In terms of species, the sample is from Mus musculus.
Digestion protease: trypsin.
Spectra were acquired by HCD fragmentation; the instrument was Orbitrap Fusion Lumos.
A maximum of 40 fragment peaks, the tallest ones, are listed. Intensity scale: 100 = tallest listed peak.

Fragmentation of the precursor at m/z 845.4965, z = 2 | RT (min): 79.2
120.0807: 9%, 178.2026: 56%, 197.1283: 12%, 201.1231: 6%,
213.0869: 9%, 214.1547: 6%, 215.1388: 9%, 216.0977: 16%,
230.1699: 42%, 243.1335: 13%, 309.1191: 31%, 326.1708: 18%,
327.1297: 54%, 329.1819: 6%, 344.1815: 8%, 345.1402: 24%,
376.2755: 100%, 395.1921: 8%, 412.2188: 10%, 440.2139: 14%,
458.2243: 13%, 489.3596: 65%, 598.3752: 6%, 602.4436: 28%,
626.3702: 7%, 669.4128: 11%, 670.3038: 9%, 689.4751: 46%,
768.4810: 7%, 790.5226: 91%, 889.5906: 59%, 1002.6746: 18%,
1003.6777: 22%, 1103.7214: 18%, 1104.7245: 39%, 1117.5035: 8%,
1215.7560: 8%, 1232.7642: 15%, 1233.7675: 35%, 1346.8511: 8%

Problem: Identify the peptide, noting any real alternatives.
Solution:
- ESQIETLVTSLLK[+229.1629], confident

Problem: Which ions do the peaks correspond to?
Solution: 376.2755 [y1], 489.3596 [y2], 602.4436 [y3], 689.4751 [y4], 790.5226 [y5], 889.5906 [y6], 1002.6746 [y7], 1103.7214 [y8], 1232.7642 [y9], 345.1402 [b3], 458.2243 [b4], 327.1297 [b3-H2O], 440.2139 [b4-H2O], 670.3038 [b6-H2O], 197.1283 [internal TL-H2O], 201.1231 [internal VT], 215.1388 [internal TL], 216.0977 [internal SQ], 243.1335 [internal IE], 326.1708 [internal IET-H2O], 329.1819 [internal SQI], 344.1815 [internal IET], 230.1699 [tag ion], 1003.6777 [y7 13C]

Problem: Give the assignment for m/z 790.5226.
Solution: m/z 790.5226 is labelled y5, which refers to the last 5 residues (TSLLK), charge 1+.

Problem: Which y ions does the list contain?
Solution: y1, y2, y3, y4, y5, y6, y7, y8 and y9.

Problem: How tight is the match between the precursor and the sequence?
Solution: Using the theoretical m/z of 845.4954, one obtains an error of +1.3 ppm.

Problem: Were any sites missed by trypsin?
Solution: It has none.